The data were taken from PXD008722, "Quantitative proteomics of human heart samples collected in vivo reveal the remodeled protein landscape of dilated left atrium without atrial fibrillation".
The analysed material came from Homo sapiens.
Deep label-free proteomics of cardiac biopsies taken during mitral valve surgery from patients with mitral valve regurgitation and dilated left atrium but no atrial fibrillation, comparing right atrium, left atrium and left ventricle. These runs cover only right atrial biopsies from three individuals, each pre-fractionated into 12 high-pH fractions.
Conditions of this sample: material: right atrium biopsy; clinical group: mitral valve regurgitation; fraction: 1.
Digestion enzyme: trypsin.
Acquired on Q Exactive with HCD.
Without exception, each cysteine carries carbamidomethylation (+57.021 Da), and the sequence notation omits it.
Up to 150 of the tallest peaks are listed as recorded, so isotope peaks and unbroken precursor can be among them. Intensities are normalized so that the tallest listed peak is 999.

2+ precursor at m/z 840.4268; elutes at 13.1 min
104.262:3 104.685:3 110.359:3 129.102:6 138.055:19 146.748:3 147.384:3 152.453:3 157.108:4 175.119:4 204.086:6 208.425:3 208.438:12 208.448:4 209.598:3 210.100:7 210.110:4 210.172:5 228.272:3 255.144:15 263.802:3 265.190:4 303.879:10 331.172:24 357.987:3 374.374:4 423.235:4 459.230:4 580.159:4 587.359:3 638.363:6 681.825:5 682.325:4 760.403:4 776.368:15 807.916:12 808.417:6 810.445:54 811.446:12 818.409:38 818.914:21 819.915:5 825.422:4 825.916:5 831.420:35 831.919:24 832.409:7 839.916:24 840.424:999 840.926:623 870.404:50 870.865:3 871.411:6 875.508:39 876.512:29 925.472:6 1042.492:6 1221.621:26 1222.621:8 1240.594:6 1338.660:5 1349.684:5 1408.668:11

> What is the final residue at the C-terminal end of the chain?
R (arginine).

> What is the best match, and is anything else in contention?
SSRQPAQDTAPTPAPR, probability 99%

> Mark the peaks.
175.119,y1
638.363,y6
810.445,y8
925.472,y9
1221.621,y12
1349.684,y13
331.172,b3
459.230,b4
870.404,b8
1042.492,b10
1240.594,b12
1408.668,b14
157.108,y1-H2O
255.144,y2-NH3
423.235,y4-NH3
831.420,parent-H2O^2
840.424,parent^2
811.446,y8+i
831.919,parent-H2O^2+i
840.926,parent^2+i
871.411,b8+i
1222.621,y12+i

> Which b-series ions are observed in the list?
b3, b4, b8, b10, b12 and b14.

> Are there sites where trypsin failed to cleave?
1, on the C-terminal side of R3.